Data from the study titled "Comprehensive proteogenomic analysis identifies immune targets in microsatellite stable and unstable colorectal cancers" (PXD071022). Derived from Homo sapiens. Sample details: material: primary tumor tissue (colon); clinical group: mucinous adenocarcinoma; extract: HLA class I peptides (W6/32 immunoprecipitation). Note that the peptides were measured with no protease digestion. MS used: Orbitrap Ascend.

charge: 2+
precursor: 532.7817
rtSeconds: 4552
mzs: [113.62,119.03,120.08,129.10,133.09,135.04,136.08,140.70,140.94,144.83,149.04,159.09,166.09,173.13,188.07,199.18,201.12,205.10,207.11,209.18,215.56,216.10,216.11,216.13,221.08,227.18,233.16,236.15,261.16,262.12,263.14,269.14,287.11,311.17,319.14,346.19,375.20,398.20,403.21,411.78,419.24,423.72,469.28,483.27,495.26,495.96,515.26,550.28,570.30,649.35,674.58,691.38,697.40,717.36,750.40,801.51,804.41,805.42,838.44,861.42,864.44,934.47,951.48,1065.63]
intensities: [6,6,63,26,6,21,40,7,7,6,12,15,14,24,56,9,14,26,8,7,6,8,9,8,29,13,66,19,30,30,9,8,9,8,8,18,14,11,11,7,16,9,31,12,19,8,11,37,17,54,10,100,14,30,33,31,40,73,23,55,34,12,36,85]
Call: LSNTVMPRF
Estimated probability: 99%
Elemental formula: C47H77N13O13S
Mass error: +0.4 ppm
Intensity explained: 23%
Cleavages seen: 7 of 8
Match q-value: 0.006
From protein: Catenin alpha-1 (CTNNA1, P35221)
Location: 579-587
Taxon: Homo sapiens
Order not shown by the fragments: P7-R8
Assignments: 120.08 immonium F, 166.09 y1, 173.13 a2, 201.12 b2, 398.20 b4-H2O, 419.24 y3, 423.72 y7-H2O++, 550.28 y4, 649.35 y5, 750.40 y6, 864.44 y7, 951.48 y8